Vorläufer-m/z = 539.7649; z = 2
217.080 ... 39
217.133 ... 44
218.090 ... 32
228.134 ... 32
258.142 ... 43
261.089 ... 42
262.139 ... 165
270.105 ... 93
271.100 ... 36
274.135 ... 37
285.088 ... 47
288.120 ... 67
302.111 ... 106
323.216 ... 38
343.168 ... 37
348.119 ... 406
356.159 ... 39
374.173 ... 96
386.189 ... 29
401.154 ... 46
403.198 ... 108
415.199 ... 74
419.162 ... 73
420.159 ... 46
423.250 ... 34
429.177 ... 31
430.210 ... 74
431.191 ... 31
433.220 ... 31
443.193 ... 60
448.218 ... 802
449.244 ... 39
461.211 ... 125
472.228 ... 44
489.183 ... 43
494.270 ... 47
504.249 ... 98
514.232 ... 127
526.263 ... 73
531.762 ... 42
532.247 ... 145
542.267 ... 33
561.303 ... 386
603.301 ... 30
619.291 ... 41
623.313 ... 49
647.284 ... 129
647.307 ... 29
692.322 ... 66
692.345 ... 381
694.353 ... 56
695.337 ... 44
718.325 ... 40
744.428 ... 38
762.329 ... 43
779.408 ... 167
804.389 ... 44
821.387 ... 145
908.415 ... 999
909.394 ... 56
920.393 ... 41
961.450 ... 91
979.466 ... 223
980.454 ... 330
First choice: VASEMIWDK [99%]
Modifications: none; Formula: C48H75N11O15S; Intensity explained: 54%; Source protein: Probable mitochondrial-processing peptidase subunit beta (qcr1, Q9P7X1); Residues: 421-429; Species: Schizosaccharomyces pombe; Residues the ladder does not order: D8-K9
Fragment assignments:
| m/z | ion |
|---|---|
| 217.080 | internal SE |
| 258.142 | b3 |
| 261.089 | internal EM |
| 262.139 | y2 |
| 288.120 | internal ASE |
| 302.111 | internal WD |
| 374.173 | internal EMI |
| 415.199 | internal IWD |
| 419.162 | internal ASEM |
| 430.210 | y3-H2O |
| 431.191 | y3-NH3 |
| 448.218 | y3 |
| 561.303 | y4 |
| 692.345 | y5 |
| 821.387 | y6 |
| 908.415 | y7 |
| 961.450 | y8-H2O |
| 979.466 | y8 |

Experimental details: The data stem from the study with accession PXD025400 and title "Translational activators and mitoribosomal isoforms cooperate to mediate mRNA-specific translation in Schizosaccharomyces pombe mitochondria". Material from Schizosaccharomyces pombe 927 was analysed. The protein sample was treated with trypsin for digestion. The data come from timsTOF Pro.